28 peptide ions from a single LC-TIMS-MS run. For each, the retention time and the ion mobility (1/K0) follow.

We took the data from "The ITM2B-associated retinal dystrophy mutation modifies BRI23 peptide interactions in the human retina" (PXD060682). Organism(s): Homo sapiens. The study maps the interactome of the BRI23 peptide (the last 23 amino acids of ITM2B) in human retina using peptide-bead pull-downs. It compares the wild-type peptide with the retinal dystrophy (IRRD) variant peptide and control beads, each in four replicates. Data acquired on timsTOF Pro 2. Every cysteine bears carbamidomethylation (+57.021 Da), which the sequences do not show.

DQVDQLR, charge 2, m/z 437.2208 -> 1/K0 0.794, RT 9.7 min
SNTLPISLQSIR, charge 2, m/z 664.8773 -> 1/K0 0.963, RT 33.1 min
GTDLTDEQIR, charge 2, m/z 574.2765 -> 1/K0 0.899, RT 13.8 min
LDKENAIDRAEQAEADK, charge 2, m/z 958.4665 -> 1/K0 1.179, RT 14.9 min
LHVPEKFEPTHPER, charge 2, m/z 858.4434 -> 1/K0 1.116, RT 14.5 min
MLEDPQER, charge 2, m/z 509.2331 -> 1/K0 0.843, RT 10.1 min
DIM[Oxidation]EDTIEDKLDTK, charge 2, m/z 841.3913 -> 1/K0 1.102, RT 30.1 min
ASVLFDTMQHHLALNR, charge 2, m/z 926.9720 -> 1/K0 1.186, RT 31.4 min
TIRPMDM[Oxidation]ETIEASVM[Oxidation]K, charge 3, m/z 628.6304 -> 1/K0 0.905, RT 31.0 min
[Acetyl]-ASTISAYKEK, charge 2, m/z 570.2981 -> 1/K0 0.926, RT 14.9 min
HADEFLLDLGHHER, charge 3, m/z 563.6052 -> 1/K0 0.879, RT 25.3 min
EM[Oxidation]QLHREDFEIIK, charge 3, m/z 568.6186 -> 1/K0 0.863, RT 25.1 min
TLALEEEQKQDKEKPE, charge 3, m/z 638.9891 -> 1/K0 0.898, RT 10.6 min
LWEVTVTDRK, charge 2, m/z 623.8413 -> 1/K0 0.964, RT 21.1 min
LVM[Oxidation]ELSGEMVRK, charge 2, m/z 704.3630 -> 1/K0 1.026, RT 25.1 min
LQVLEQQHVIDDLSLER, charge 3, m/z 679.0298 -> 1/K0 0.881, RT 33.0 min
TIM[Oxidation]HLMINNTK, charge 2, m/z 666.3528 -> 1/K0 0.990, RT 15.0 min
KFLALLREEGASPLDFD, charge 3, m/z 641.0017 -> 1/K0 0.849, RT 37.3 min
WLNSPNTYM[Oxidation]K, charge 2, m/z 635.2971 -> 1/K0 0.934, RT 23.8 min
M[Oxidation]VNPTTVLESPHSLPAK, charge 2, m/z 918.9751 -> 1/K0 1.162, RT 29.3 min
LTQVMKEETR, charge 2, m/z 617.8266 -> 1/K0 0.943, RT 8.9 min
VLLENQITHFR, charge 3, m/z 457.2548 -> 1/K0 0.764, RT 26.6 min
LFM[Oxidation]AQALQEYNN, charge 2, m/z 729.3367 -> 1/K0 0.999, RT 35.5 min
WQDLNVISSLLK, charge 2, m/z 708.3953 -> 1/K0 1.013, RT 42.3 min
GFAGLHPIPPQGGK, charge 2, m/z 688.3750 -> 1/K0 1.002, RT 20.6 min
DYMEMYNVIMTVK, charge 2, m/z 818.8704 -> 1/K0 1.112, RT 42.0 min
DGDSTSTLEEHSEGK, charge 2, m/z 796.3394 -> 1/K0 1.015, RT 8.5 min
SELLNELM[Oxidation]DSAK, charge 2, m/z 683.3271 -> 1/K0 1.010, RT 36.4 min